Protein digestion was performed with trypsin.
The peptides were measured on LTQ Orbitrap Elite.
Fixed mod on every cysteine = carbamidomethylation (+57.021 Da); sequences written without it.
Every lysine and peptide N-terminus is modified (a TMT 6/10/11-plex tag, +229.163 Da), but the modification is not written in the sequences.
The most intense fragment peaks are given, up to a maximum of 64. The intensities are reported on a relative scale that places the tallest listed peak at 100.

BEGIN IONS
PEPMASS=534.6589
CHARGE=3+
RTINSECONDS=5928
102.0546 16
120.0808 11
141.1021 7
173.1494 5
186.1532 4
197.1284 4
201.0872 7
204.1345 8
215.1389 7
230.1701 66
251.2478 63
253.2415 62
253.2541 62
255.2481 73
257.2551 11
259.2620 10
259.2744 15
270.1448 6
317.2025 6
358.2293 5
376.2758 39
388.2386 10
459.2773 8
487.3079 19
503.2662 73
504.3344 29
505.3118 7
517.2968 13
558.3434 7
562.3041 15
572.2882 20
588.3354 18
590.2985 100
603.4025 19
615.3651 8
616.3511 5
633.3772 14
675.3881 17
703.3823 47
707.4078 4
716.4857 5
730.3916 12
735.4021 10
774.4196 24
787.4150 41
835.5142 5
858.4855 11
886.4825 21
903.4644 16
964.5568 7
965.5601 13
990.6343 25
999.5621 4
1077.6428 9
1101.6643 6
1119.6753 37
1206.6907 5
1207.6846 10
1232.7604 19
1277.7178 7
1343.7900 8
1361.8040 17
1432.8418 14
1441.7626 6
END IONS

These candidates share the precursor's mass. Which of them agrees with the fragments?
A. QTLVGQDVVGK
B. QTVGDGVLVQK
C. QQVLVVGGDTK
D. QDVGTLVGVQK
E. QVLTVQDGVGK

B - QTVGDGVLVQK. A count of matched b and y ions gives 3 for A, 12 for B, 2 for C, 7 for D and 2 for E.

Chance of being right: 0.99
Peak labels: {"intact tag": 230.1701, "b1": 358.2293, "y1": 376.2758, "b2": 459.2773, "y2-17": 487.3079, "y2": 504.3344, "b3": 558.3434, "y3": 603.4025, "b4": 615.3651, "y4": 716.4857, "b5": 730.3916, "b6": 787.4150, "a7": 858.4855, "b7": 886.4825, "b8": 999.5621}